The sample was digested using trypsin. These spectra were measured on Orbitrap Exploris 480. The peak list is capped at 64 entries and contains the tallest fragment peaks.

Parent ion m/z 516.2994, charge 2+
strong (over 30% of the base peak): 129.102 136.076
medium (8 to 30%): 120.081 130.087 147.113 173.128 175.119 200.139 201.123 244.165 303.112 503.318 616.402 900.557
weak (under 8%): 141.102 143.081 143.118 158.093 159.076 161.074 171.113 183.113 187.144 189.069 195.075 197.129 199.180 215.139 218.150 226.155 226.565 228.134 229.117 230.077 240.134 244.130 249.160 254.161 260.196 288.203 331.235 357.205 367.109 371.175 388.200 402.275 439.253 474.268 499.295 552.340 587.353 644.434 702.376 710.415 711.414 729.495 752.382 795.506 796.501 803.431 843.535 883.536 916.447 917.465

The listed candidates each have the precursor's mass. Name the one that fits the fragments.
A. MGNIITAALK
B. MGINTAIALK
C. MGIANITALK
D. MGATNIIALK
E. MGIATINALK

Choice A, MGNIITAALK.

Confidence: 99%
What each peak is: y1-H2O = 129.102, y1-NH3 = 130.087, y1 = 147.113, a2 = 161.074, b2 = 189.069, internal TAA = 244.130, y2 = 260.196, b3 = 303.112, y3 = 331.235, y4 = 402.275, y5 = 503.318, y6 = 616.402, y7 = 729.495, y8 = 843.535, y9 = 900.557